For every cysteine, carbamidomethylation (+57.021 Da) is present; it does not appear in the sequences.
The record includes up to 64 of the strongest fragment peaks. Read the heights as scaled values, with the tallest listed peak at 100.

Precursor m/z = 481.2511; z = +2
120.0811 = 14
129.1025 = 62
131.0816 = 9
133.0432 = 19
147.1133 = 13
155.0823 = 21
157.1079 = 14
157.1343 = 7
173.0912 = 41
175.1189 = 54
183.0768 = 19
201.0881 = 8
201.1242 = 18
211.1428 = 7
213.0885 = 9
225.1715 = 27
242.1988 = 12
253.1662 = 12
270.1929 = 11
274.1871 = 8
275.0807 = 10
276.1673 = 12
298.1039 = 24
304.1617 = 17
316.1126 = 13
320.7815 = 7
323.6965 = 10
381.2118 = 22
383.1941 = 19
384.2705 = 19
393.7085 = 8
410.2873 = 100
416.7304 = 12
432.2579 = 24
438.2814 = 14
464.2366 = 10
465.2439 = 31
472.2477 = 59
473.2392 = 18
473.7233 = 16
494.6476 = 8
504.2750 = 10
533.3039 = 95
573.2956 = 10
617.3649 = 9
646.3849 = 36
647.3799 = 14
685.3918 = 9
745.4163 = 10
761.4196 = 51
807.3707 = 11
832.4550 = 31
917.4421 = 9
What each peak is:
m/z 175.1189: y1
m/z 304.1617: y2
m/z 432.2579: y3
m/z 533.3039: y4
m/z 646.3849: y5
m/z 323.6965: y5²⁺
m/z 761.4196: y6
m/z 381.2118: y6²⁺
m/z 832.4550: y7
m/z 416.7304: y7²⁺
m/z 201.0881: b2
m/z 316.1126: b3
m/z 157.1079: y1-H2O
m/z 183.0768: b2-H2O
m/z 298.1039: b3-H2O
m/z 173.0912: a2
m/z 472.2477: precursor-H2O²⁺
Shortlist:
1) EADITKER [0.99]
Modifications: none; Chemical formula: C39H68N12O16; Matched intensity: 47%; Precursor neutral mass: 960.488 Da; Order taken from the database: none

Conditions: The proteins had been digested by trypsin. Run on Q Exactive HF.